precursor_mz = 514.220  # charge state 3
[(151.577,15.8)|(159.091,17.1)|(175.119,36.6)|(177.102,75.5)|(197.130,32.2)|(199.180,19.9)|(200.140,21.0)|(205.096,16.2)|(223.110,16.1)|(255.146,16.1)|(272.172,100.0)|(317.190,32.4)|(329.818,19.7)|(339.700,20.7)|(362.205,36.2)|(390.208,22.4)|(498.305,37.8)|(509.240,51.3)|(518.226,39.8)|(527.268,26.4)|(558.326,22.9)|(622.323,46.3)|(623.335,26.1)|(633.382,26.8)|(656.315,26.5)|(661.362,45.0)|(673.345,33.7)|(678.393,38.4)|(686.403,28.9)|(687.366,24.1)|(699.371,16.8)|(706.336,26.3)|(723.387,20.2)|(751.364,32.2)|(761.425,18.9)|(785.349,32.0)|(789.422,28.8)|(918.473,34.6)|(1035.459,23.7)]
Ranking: {"GFDWSYEEHGSAR": 0.99}
Formula: C68H89N19O23
Calculated monoisotopic mass: 1539.6379 Da
Bond coverage: 7 of 12
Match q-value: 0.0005
From protein: Negative elongation factor E (Nelfe, P19426)
Position in protein: 165-177
Neutral mass: 1539.638 Da
Ion assignments: {"a2": 177.102, "y9²⁺": 518.226, "y1": 175.119, "y7": 785.349, "y6": 656.315, "y5": 527.268, "y9": 1035.459, "y4": 390.208, "Imm-W": 159.091, "b2": 205.096}

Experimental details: The analysed material came from Mus musculus. The protease here was trypsin. Instrument: Orbitrap Exploris 480; fragmentation: HCD.